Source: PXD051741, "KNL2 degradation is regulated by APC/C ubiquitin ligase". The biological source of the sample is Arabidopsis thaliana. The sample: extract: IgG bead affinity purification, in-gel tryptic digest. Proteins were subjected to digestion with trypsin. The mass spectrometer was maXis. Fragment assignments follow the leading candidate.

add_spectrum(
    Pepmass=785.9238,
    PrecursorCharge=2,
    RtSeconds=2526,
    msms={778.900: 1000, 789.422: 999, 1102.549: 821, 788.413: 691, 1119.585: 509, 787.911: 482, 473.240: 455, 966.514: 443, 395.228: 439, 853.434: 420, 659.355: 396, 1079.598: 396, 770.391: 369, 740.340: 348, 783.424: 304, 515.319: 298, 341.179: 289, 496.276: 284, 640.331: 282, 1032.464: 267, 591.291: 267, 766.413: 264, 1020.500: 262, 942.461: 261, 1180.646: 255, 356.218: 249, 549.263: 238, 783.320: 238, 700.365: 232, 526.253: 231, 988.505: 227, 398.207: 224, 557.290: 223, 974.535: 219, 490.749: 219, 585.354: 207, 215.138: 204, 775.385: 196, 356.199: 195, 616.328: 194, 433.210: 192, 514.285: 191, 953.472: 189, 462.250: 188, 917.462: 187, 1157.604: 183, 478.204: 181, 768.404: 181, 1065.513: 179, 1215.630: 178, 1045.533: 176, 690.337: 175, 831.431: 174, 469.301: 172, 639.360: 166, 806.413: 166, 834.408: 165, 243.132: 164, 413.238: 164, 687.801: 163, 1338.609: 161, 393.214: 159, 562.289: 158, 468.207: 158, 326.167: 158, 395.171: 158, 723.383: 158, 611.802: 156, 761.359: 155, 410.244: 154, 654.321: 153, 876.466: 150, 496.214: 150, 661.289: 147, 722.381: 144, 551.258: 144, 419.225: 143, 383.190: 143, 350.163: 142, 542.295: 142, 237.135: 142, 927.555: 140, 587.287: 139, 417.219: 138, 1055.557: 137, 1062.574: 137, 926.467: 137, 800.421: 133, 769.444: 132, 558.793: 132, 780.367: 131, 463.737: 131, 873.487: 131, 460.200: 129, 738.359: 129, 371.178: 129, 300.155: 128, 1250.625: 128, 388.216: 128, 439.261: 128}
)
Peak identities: a2 (215.138) | b2 (243.132) | b3 (356.218) | b4 (469.301) | y8 (800.421) | y10 (988.505) | y11 (1045.533) | y12 (1102.549) | y13 (1215.630)
Best match: LEILGGSTESAPVAAR
Estimated probability: 90%
Molecular formula: C67H115N19O24; Calculated mass: 1569.8362 Da; Explained intensity: 10%; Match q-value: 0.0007; Neutral mass: 1569.833 Da; Stretches of unproven order: L1-E2, S7-T8, E9-R16